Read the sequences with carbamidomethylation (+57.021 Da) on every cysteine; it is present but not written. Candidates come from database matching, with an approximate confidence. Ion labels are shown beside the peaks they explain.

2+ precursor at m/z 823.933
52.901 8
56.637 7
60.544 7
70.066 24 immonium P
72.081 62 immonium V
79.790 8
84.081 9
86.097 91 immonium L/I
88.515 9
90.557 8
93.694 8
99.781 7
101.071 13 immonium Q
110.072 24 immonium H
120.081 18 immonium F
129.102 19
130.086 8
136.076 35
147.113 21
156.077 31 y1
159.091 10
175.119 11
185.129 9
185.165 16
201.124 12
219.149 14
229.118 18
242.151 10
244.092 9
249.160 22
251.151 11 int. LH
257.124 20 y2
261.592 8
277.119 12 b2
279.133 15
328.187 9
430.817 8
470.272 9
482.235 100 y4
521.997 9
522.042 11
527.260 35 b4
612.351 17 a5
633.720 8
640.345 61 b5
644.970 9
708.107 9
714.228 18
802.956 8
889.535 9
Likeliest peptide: EFLHLPSEIVPQTH 55%

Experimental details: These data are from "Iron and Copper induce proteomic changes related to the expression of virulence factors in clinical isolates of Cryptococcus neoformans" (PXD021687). organism=Cryptococcus neoformans VNI. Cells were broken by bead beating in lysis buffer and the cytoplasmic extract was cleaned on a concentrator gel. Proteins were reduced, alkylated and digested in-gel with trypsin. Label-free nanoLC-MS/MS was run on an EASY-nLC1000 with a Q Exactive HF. The peptides result from digestion with trypsin. MS used: Q Exactive HF.